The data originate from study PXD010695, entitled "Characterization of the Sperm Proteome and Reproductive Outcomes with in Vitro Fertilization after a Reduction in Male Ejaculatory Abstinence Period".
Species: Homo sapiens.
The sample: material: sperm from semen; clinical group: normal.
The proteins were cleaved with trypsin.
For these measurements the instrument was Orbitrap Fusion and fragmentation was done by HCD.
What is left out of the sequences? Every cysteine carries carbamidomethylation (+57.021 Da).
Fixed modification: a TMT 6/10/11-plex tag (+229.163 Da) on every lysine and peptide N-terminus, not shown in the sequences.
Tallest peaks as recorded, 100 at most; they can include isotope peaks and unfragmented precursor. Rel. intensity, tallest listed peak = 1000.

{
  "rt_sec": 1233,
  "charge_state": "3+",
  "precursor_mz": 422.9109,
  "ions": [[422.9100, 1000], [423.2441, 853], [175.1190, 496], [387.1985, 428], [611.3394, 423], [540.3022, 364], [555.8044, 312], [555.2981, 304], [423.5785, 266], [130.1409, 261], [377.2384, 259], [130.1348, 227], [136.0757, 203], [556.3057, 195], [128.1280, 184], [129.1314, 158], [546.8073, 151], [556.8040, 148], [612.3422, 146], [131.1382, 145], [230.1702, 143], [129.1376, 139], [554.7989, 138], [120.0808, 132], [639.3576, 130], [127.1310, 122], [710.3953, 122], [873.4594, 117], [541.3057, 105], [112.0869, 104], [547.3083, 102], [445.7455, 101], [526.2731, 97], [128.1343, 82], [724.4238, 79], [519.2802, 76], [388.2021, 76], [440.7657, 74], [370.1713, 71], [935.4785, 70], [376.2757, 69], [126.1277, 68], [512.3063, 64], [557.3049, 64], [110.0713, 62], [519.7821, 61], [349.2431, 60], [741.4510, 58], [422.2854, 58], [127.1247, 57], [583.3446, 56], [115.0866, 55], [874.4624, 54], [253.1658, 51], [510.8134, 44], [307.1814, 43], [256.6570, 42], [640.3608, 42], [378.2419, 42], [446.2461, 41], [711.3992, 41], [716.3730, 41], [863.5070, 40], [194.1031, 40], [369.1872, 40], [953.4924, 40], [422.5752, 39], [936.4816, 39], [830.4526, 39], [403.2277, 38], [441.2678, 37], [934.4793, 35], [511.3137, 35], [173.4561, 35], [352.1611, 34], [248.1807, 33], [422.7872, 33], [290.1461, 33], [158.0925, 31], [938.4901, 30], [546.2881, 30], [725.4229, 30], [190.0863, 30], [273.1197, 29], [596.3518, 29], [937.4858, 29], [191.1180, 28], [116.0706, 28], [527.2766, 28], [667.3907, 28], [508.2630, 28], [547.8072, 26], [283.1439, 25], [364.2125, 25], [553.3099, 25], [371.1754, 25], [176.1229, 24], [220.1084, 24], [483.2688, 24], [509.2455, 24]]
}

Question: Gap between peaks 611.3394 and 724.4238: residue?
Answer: Measured gap 113.0844 versus residue mass 113.0841: a match to leucine or isoleucine (L/I).

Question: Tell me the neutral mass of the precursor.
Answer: 1265.711 Da, which is the difference m/z − 1.00728 multiplied by 3.

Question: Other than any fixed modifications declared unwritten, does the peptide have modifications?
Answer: No, nothing to report.

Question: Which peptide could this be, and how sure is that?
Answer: FYALRPDR
Confidence: 99%
Alternative assignments: none in contention

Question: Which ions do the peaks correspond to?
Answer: 175.12 y1+, 290.15 y2+, 387.20 y3+, 194.10 y3++, 364.21 y6++, 445.75 y7++, 377.24 b1+, 540.30 b2+, 611.34 b3+, 724.42 b4+, 440.77 b5++, 546.81 b7++, 158.09 y1-NH3+, 273.12 y2-NH3+, 369.19 y3-H2O+, 370.17 y3-NH3+, 526.27 y4-NH3+, 639.36 y5-NH3+, 710.40 y6-NH3+, 873.46 y7-NH3+, 349.24 a1+, 512.31 a2+, 583.34 a3+, 422.91 precursor+++, 112.09 imm(R-NH3), 120.08 imm(F), 136.08 imm(Y), 230.17 whole tag, 126.13 tag reporter, 127.12 tag reporter, 127.13 tag reporter, 128.13 tag reporter, 128.13 tag reporter, 129.13 tag reporter, 129.14 tag reporter, 130.13 tag reporter, 130.14 tag reporter, 131.14 tag reporter, 176.12 y1+ iso1, 371.18 y3-NH3+ iso1, 378.24 b1+ iso1, 388.20 y3+ iso1, 423.24 precursor+++ iso1, 423.58 precursor+++ iso2, 441.27 b5++ iso1, 446.25 y7++ iso1, 527.28 y4-NH3+ iso1, 541.31 b2+ iso1, 547.31 b7++ iso1, 547.81 b7++ iso2, 612.34 b3+ iso1, 640.36 y5-NH3+ iso1, 711.40 y6-NH3+ iso1, 725.42 b4+ iso1, 874.46 y7-NH3+ iso1

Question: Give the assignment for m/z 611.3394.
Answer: Ion: b3+. m/z: 611.3394. Corresponds to the first 3 residues (FYA), charge 1+.

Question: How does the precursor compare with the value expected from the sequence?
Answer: Taking 422.9101 as the calculated m/z, the error equals +2.0 ppm.